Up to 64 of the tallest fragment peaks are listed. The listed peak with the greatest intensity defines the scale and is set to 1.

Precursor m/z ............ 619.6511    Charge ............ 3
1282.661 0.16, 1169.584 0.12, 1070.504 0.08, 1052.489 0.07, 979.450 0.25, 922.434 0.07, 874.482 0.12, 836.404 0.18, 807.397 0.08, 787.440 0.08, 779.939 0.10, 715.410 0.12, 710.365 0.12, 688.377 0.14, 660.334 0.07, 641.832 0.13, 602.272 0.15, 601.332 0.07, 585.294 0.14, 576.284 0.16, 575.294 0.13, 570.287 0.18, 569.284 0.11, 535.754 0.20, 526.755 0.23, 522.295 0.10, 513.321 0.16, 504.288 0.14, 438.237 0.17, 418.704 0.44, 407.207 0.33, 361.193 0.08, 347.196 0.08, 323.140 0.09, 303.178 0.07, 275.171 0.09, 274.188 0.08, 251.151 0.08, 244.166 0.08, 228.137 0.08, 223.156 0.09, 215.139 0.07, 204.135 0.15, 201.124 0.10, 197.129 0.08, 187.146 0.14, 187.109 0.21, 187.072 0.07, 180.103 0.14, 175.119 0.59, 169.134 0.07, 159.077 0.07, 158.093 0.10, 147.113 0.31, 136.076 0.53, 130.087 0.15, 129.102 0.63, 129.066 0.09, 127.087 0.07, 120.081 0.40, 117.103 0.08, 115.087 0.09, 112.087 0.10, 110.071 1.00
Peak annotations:
mz,ion
147.113,y1 +K
204.135,y2 +G
275.171,y3 +A
438.237,y4 +Y
575.294,y5 +H
688.377,y6 +L
787.440,y7 +V
874.482,y8 +S
251.151,b2 +HL
361.193,b6^2
836.404,b7 +D
418.704,b7^2
1070.504,b9 +FS
535.754,b9^2
1169.584,b10 +V
585.294,b10^2
1282.661,b11 +L
641.832,b11^2
710.365,b12^2 +H
129.102,y1-18
130.087,y1-17
187.109,y2-17
1052.489,b9-18
526.755,b9-18^2
576.284,b10-18^2
223.156,a2
129.066,AG internal
159.077,AD-28 internal
187.072,AD internal
110.071,immonium H
112.087,immonium R-17
120.081,immonium F
136.076,immonium Y
Top candidate: HLRDQADFSVLHYAGK
Confidence: very strong
PTMs: none; Elemental formula: C83H125N25O24; Bonds covered: 11 of 15; Species: Homo sapiens; Order not fixed by the main ion series: H1-L2, R3-A6

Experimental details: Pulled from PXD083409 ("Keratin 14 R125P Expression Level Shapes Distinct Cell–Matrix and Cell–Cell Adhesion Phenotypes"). The sample was prepared from Homo sapiens. Sample details: material: integrin adhesion complexes from keratinocytes; time: 72 h culture; extract: DTBP-crosslinked integrin adhesion complex isolation, in-gel trypsin digestion. The digestion used trypsin. Spectra from Q Exactive HF.